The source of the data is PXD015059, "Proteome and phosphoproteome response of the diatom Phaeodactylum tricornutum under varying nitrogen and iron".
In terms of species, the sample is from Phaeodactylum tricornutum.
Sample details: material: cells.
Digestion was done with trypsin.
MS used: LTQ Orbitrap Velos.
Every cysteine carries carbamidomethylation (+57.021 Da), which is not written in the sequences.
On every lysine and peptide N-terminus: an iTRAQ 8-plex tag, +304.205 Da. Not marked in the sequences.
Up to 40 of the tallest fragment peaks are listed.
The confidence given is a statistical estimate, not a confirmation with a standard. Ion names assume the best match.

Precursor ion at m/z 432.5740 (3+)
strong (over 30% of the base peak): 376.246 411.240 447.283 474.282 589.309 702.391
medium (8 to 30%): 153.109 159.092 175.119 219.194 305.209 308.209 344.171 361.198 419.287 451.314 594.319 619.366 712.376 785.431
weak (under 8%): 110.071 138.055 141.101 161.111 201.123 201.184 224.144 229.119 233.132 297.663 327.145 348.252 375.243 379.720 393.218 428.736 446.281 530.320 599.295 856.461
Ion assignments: y1 +R at 175.119, y2 +W at 361.198, y3 +L at 474.282, y4 +D at 589.309, y5 +I at 702.391, b1 +A at 376.246, b2 +A at 447.283, b3 +M(ox) at 594.319, y2-NH3 at 344.171, y6-CH4SO at 785.431, y7-CH4SO at 856.461, b3-CH4SO at 530.320, a1 at 348.252, a2 at 419.287, prec-CH4SO+++ at 411.240, internal ID-CO at 201.123, internal ID at 229.119, immonium W at 159.092
Top hit: AAM(ox)IDLWR
P(correct): 99%
Modifications: oxidation on M3
Bond coverage: 7 of 7
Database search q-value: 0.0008
Source protein: glycine--tRNA ligase (PTTT1_LOCUS54083, A0A8J9SY75)
Order not fixed by the main ion series: none